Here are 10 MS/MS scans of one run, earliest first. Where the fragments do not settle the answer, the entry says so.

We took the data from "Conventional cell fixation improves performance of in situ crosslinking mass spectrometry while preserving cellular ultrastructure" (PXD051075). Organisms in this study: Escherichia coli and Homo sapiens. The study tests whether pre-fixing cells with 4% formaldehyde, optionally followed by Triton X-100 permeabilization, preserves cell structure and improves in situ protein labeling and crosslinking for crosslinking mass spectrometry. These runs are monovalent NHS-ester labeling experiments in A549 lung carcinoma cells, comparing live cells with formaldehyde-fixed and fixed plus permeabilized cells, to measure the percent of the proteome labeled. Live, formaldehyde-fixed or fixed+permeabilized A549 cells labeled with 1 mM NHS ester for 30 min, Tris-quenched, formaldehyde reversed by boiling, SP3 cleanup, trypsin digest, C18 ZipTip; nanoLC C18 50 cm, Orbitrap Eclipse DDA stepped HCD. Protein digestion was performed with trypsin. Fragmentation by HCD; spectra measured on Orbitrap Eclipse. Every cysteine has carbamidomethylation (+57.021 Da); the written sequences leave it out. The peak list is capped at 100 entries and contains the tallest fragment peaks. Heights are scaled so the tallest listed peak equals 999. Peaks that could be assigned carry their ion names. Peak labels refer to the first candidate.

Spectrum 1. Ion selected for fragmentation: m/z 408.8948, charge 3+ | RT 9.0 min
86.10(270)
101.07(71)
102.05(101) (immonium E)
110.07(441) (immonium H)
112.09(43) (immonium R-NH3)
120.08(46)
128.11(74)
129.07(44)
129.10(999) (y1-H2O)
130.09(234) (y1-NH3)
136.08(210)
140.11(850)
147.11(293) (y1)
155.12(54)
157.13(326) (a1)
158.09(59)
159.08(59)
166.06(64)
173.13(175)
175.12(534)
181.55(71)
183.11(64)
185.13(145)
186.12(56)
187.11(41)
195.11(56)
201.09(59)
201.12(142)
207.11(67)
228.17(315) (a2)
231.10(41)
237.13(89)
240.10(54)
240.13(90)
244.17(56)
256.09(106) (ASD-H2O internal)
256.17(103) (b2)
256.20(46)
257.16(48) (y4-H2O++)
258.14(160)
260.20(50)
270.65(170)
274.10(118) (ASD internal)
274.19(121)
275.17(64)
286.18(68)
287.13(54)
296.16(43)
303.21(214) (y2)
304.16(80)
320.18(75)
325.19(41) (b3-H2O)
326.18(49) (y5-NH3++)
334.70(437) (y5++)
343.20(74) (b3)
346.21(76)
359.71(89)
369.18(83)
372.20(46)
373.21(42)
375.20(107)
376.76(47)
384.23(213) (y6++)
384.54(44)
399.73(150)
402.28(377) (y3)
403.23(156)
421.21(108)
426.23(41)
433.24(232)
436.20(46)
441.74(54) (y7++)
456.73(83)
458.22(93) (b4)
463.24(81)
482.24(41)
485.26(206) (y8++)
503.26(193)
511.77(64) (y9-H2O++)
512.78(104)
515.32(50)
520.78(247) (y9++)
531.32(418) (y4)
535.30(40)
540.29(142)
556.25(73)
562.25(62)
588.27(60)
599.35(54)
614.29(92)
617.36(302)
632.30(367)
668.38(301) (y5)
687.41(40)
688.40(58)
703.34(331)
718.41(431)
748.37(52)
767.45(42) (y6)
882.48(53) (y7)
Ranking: {"K[+56.0262]ASDVHEVRK": "moderate", "[+56.0262]-KASDVHEVRK": "very low"}
Protein: Pyruvate kinase PKM (PKM, P14618); Neutral mass: 1223.663 Da

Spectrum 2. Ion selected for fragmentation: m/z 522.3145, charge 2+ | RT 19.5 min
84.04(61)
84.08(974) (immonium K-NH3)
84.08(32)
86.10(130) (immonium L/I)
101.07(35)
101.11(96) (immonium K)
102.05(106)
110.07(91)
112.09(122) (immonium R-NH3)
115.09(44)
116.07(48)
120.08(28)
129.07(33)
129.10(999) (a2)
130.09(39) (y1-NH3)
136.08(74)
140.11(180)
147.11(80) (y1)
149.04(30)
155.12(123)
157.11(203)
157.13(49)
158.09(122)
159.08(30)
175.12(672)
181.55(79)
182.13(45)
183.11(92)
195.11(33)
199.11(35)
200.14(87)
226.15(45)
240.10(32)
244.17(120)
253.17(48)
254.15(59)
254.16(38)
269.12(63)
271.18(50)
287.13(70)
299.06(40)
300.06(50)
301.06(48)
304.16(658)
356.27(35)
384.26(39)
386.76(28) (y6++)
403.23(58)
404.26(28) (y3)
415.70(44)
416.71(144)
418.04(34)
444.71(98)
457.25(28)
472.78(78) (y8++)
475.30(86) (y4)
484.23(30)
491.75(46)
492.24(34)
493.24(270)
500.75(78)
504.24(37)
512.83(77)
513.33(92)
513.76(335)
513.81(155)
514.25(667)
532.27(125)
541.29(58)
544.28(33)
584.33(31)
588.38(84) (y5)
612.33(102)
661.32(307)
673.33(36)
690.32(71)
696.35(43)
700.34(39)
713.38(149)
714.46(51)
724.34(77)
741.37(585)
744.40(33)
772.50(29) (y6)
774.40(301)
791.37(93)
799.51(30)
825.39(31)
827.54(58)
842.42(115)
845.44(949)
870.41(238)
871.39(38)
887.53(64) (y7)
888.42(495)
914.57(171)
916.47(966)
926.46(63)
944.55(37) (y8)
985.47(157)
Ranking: {"VGDK[+56.0262]IATRK": "low"}
Neutral mass: 1042.614 Da

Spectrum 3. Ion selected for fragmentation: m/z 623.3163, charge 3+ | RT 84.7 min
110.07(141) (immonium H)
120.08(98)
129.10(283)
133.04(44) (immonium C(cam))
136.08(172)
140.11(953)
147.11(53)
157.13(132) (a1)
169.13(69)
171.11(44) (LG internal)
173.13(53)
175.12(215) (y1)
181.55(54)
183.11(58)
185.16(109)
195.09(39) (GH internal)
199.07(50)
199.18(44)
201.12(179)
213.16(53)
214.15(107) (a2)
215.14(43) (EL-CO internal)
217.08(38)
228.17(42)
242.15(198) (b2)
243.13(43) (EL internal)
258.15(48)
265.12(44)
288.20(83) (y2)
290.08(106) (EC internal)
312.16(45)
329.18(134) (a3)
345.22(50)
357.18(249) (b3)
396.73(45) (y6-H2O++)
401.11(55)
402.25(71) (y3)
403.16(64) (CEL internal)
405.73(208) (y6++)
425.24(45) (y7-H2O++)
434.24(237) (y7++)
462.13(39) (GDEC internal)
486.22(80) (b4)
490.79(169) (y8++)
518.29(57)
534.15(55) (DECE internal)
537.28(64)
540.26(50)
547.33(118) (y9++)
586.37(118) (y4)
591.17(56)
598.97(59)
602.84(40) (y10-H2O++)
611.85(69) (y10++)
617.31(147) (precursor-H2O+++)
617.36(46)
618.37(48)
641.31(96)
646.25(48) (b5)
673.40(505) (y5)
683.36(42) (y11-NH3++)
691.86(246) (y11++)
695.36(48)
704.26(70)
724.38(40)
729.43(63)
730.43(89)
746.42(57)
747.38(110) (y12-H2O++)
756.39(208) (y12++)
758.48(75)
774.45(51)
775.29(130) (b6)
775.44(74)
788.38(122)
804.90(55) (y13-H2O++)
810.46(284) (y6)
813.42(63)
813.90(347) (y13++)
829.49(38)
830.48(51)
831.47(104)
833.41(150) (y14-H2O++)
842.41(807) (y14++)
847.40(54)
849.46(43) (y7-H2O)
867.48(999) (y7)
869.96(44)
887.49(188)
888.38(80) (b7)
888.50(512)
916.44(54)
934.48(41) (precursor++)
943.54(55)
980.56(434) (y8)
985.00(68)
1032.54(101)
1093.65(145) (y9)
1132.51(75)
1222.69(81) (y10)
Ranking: {"K[+56.0262]GDECELLGHSK[+56.0262]NIR": "high"}
Molecular formula: C78H130N24O27S; Calculated mass: 1866.9258 Da; Intensity explained: 60%; Protein: Elongation factor Tu, mitochondrial (TUFM, P49411); Neutral mass: 1866.927 Da; Residues whose order the peaks leave open: none

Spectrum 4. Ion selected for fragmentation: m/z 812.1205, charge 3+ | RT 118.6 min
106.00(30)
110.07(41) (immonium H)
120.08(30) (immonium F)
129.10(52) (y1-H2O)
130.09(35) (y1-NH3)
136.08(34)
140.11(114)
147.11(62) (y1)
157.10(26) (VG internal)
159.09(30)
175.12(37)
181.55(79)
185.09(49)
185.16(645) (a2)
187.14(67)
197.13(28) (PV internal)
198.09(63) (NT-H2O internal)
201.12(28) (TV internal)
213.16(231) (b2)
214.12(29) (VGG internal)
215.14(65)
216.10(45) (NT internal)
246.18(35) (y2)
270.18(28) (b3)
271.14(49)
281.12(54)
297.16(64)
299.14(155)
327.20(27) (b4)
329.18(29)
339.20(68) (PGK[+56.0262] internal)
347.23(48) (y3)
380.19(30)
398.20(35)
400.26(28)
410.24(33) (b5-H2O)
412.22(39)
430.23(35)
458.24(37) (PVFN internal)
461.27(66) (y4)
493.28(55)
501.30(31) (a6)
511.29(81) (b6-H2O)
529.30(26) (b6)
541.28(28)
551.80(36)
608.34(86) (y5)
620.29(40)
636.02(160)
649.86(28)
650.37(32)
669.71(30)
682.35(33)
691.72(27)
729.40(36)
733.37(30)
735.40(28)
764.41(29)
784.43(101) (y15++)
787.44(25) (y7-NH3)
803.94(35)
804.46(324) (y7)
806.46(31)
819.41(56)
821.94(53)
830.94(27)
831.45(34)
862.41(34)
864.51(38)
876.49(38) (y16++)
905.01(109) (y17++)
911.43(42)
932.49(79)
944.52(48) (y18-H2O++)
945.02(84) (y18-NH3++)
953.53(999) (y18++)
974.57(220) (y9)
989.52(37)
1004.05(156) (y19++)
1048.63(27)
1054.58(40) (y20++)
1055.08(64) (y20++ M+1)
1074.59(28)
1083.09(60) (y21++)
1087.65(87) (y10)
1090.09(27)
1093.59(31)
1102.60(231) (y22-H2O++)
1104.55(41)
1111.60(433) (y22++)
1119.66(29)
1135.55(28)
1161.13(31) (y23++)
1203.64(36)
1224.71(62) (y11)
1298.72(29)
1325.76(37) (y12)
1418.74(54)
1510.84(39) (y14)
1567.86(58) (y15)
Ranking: {"LVGGTTPGK[+56.0262]GGQTHLGLPVFNTVK": "high"}
Molecular formula: C110H180N30O32; Calculated mass: 2433.3380 Da; Intensity explained: 68%; Protein: Succinate--CoA ligase [ADP/GDP-forming] subunit alpha, mitochondrial (SUCLG1, P53597); Neutral mass: 2433.340 Da; Residues whose order the peaks leave open: G11-Q12, G16-L17, P18-V19

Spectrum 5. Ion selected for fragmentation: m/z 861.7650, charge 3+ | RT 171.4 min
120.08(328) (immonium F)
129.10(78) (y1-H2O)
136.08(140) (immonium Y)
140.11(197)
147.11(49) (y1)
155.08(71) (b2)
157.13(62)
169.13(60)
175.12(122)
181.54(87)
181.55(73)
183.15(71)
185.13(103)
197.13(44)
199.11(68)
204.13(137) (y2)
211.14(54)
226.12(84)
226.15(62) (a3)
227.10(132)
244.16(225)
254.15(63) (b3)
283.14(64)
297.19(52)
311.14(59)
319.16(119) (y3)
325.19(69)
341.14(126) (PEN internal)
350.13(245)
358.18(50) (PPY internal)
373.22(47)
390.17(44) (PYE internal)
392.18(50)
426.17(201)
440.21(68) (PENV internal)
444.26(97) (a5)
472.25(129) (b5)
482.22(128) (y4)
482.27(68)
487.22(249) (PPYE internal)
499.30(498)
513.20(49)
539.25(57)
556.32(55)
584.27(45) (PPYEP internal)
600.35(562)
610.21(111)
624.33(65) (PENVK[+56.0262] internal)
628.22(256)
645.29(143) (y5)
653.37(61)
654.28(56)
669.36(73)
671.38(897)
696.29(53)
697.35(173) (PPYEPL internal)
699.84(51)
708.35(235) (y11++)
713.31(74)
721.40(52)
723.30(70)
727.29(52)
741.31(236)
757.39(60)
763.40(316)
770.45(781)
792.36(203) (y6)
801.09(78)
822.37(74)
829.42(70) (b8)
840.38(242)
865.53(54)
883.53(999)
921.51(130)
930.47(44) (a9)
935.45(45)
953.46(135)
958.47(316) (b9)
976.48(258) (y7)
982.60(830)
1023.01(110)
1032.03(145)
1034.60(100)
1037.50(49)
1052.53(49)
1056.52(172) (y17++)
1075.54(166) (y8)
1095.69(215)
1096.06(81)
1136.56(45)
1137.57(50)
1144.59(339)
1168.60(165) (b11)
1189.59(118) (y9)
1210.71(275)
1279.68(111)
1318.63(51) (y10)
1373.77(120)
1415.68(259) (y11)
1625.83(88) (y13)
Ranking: {"GPVFAPPYEPLPENVK[+56.0262]FYYDGK": "high"}
Molecular formula: C126H175N25O34; Calculated mass: 2582.2733 Da; Intensity explained: 29%; Protein: DNA topoisomerase 1 (TOP1, P11387); Neutral mass: 2582.273 Da; Residues whose order the peaks leave open: G1-P2, F4-A5, P6-Y8, P10-L11

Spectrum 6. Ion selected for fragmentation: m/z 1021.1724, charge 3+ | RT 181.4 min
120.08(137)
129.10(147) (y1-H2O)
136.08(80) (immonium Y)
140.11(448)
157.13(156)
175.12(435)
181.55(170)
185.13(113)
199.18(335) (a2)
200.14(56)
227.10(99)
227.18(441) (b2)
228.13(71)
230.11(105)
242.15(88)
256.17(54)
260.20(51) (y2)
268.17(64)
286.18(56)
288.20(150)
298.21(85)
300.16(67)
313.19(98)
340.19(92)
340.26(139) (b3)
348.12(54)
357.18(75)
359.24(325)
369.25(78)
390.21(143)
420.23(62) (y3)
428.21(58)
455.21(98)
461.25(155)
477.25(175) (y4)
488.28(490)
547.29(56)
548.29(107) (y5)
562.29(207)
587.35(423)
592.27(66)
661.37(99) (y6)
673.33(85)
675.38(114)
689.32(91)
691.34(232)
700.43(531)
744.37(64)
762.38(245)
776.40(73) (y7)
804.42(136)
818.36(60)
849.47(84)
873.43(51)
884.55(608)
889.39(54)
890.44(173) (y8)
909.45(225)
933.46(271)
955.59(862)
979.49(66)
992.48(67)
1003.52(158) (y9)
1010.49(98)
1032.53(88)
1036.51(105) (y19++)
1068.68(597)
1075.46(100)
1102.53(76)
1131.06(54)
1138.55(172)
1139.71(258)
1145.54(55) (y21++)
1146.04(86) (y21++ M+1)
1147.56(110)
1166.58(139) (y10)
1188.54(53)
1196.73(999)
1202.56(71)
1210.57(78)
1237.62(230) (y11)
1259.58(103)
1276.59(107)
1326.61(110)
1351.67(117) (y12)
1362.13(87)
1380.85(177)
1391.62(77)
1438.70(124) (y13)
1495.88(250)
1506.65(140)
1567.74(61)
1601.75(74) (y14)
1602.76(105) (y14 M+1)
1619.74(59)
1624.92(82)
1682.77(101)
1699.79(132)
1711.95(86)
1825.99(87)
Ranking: {"LLLATMESMN[+0.9840]GGKLYSNAYLNDLAGCIK": "high"}
Molecular formula: C133H217N33O43S3; Calculated mass: 3060.4970 Da; Intensity explained: 19%; Protein: Aldehyde dehydrogenase 1A1 (ALDH1A1, P00352); Neutral mass: 3060.495 Da; Residues whose order the peaks leave open: A4-E7, S8-M9, N10-L14, I27-K28

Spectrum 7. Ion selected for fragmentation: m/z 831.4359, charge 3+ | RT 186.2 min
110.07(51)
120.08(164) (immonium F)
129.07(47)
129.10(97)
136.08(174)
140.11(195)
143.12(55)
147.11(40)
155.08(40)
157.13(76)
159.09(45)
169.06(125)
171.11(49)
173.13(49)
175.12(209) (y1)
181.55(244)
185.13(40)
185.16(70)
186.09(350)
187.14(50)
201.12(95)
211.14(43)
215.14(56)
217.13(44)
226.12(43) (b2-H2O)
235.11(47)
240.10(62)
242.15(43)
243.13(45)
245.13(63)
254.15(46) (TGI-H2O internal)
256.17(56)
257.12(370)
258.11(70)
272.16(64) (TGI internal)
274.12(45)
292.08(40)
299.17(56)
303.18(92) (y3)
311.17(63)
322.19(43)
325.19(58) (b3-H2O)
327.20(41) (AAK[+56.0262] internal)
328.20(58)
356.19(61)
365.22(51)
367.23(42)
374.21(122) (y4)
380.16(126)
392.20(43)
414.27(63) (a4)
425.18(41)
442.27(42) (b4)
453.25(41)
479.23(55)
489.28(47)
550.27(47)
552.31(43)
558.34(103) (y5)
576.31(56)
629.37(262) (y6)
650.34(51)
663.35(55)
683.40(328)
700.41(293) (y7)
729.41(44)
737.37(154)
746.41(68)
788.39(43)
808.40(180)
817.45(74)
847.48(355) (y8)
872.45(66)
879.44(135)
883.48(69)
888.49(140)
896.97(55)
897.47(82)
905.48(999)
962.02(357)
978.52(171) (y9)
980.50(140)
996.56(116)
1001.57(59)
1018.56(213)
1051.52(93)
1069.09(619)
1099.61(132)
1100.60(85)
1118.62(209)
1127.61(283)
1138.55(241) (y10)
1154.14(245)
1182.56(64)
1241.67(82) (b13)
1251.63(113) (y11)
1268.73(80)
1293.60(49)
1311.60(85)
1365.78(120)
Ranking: {"DKVVLDVGSGTGILCMFAAK[+56.0262]AGAR": "low"}
Neutral mass: 2491.286 Da

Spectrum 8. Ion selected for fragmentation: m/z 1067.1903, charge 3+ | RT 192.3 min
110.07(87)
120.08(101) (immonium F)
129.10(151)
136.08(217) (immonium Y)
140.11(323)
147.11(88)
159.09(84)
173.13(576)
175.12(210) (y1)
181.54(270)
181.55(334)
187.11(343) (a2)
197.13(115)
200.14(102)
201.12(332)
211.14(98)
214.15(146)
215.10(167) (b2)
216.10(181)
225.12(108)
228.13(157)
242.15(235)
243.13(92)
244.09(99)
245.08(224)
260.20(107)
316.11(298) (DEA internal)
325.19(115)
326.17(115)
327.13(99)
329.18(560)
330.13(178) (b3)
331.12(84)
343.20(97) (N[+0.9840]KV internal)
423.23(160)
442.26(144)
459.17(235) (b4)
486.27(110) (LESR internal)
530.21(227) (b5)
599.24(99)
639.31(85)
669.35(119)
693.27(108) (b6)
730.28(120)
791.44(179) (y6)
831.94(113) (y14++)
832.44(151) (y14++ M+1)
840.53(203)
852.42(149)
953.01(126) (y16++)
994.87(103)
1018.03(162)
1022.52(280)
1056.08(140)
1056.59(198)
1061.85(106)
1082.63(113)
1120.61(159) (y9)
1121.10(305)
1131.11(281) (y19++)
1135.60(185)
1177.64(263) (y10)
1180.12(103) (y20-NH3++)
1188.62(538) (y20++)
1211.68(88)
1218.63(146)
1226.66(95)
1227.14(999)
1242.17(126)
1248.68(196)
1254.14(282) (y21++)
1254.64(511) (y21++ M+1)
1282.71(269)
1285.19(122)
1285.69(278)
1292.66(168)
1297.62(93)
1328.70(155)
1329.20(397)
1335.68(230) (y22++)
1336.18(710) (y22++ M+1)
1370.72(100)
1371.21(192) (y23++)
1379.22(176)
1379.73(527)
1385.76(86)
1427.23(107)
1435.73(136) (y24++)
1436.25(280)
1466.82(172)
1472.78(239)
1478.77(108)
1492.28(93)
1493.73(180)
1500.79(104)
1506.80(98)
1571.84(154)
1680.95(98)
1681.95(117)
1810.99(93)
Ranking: {"DVDEAYMN[+0.9840]KVELESRLEGLTDEINFLR": "very high"}
Molecular formula: C138H219N35O50S; Calculated mass: 3198.5391 Da; Intensity explained: 32%; Protein: Keratin, type II cytoskeletal 8 (KRT8, P05787); Neutral mass: 3198.549 Da; Residues whose order the peaks leave open: D1-V2, K9-E11, L12-E13, S14-E17, L19-D21, E22-L26

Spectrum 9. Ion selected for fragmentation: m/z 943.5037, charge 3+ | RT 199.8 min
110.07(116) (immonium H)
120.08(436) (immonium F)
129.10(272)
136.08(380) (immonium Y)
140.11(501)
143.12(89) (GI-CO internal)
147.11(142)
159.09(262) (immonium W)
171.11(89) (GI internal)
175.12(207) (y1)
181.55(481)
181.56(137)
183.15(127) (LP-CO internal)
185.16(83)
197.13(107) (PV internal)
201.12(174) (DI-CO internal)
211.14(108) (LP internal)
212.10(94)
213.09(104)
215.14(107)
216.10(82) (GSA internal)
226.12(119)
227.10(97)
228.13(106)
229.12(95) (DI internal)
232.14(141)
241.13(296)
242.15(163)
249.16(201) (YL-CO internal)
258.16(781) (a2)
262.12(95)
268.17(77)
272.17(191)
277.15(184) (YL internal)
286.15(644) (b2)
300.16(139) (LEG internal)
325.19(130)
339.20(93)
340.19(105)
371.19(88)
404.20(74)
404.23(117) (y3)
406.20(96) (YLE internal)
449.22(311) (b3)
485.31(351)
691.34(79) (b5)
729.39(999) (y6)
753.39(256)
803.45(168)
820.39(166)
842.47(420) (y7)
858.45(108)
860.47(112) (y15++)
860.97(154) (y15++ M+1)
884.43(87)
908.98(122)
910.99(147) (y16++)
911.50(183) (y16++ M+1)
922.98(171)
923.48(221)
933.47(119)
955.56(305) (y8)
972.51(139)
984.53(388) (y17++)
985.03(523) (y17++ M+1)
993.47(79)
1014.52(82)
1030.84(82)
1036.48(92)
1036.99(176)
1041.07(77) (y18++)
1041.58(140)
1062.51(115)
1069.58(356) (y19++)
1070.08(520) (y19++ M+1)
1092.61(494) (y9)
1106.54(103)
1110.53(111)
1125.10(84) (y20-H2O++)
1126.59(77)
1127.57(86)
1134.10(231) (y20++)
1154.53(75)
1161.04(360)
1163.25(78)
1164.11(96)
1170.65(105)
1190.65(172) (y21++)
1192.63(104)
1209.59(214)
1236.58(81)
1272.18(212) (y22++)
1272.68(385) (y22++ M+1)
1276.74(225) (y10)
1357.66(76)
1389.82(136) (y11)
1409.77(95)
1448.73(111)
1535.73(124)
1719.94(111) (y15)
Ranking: {"WVYLEGIFTGSADIK[+56.0262]HLLPVETQR": "high"}
Molecular formula: C132H202N32O37; Calculated mass: 2827.4909 Da; Intensity explained: 57%; Protein: Cytoplasmic dynein 1 heavy chain 1 (DYNC1H1, Q14204); Neutral mass: 2827.489 Da; Residues whose order the peaks leave open: W1-V2, G10-D13, P19-E21, T22-Q23

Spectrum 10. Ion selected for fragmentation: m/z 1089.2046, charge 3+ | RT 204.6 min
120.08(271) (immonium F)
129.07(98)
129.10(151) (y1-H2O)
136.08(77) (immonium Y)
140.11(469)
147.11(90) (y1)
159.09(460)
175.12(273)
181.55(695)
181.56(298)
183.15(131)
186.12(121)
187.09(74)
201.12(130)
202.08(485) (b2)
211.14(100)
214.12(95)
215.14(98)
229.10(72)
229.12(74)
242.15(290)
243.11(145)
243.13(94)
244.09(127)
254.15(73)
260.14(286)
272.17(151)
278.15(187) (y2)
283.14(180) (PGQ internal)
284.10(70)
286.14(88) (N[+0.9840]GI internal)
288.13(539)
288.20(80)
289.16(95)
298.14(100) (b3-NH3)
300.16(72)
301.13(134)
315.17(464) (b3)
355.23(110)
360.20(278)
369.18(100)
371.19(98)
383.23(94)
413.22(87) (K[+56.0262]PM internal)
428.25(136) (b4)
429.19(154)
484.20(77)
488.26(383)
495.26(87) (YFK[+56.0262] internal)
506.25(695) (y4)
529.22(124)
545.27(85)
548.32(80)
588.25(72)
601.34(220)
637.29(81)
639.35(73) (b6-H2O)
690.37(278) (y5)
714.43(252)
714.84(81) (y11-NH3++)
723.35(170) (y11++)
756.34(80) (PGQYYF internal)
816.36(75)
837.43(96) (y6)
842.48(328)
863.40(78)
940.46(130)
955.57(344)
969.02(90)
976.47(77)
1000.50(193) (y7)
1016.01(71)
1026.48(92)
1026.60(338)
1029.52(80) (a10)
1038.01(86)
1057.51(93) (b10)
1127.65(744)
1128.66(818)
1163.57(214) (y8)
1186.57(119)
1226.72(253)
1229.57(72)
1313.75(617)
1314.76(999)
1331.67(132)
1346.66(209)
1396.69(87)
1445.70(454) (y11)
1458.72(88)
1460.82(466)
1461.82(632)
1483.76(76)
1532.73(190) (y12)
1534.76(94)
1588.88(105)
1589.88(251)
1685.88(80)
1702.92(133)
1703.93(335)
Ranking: {"SNLLTQDN[+0.9840]GILTFSNLSPGQYYFK[+56.0262]PMMK with an M+1 precursor": "very low"}
Neutral mass: 3264.592 Da (M+1 peak)